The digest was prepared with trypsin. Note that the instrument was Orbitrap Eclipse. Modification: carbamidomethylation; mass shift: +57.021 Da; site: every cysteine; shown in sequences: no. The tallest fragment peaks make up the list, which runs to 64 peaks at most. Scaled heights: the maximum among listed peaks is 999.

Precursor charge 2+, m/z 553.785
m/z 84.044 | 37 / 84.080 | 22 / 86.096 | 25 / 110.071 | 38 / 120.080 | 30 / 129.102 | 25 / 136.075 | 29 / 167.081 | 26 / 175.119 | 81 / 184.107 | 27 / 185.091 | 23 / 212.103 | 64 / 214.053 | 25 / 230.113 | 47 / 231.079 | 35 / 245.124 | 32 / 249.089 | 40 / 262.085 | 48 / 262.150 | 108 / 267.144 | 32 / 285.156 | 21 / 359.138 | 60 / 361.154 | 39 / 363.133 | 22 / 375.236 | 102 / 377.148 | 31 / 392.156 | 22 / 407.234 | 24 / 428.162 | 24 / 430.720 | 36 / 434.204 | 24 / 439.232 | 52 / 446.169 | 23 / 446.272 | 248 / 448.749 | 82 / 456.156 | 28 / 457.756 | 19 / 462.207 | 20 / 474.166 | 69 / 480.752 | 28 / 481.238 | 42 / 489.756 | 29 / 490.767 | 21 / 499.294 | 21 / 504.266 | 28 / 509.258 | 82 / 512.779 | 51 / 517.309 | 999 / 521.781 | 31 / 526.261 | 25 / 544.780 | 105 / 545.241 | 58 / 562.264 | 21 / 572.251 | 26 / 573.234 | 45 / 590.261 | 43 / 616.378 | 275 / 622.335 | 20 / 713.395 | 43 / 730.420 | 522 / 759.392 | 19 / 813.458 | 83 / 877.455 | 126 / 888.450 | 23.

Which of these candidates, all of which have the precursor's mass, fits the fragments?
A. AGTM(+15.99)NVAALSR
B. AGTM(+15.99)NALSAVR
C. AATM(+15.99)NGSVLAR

A

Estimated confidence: 0.99
Peak assignments: 86.10 immonium L/I, 175.12 y1, 212.10 b3-H2O, 230.11 b3, 231.08 internal-TM(+15.99)-H2O, 245.12 y2-NH3, 249.09 internal-TM(+15.99), 262.09 internal-M(+15.99)N, 262.15 y2, 285.16 internal-NVA, 359.14 b4-H2O, 361.15 internal-M(+15.99)NV, 363.13 internal-TM(+15.99)N, 375.24 y3, 377.15 b4, 407.23 y8-CH4SO++, 430.72 y8-NH3++, 439.23 y8++, 446.27 y4, 457.76 y9-CH4SO++, 474.17 b5-NH3, 480.75 y9-H2O++, 481.24 y9-NH3++, 489.76 y9++, 499.29 y5-H2O, 509.26 y10-H2O++, 517.31 y5, 526.26 b6-CH4SO, 544.78 parent-H2O++, 562.26 a6, 572.25 b6-H2O, 573.23 b6-NH3, 590.26 b6, 616.38 y6, 713.40 y7-NH3, 730.42 y7, 813.46 y8-CH4SO, 877.46 y8